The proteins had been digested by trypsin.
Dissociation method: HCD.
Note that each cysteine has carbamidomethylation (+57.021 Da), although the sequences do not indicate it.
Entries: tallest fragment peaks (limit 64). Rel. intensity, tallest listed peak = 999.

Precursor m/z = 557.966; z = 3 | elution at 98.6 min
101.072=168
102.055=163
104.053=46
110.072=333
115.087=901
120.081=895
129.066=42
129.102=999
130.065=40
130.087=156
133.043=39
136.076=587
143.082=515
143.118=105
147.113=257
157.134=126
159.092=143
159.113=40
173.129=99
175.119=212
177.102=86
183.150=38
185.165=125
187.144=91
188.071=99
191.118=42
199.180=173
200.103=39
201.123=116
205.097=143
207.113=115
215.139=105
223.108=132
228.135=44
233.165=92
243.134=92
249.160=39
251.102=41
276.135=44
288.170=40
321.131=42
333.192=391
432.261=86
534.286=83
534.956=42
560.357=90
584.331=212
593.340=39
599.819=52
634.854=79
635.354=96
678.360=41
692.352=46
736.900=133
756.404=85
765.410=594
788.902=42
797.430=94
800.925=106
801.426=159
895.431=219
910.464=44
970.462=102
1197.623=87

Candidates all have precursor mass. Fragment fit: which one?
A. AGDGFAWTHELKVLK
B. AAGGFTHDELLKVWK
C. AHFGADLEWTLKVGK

The answer is B. How many b and y ions match? 3 for A, 11 for B and 2 for C.

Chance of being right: 0.99
Peak identities: [(147.113, "y1"), (333.192, "y2"), (432.261, "y3"), (560.357, "y4"), (584.331, "y9²⁺"), (634.854, "y10²⁺"), (736.900, "y12²⁺"), (765.410, "y13²⁺"), (800.925, "y14²⁺"), (534.286, "y14³⁺"), (143.082, "b2"), (200.103, "b3"), (129.102, "y1-H2O"), (130.087, "y1-NH3"), (756.404, "y13-H2O²⁺"), (115.087, "a2"), (101.072, "internal AG-CO"), (129.066, "internal AG"), (177.102, "internal GF-CO"), (205.097, "internal GF"), (215.139, "internal EL-CO"), (243.134, "internal EL"), (102.055, "imm E"), (110.072, "imm H"), (120.081, "imm F"), (159.092, "imm W"), (635.354, "y10²⁺+i"), (801.426, "y14²⁺+i")]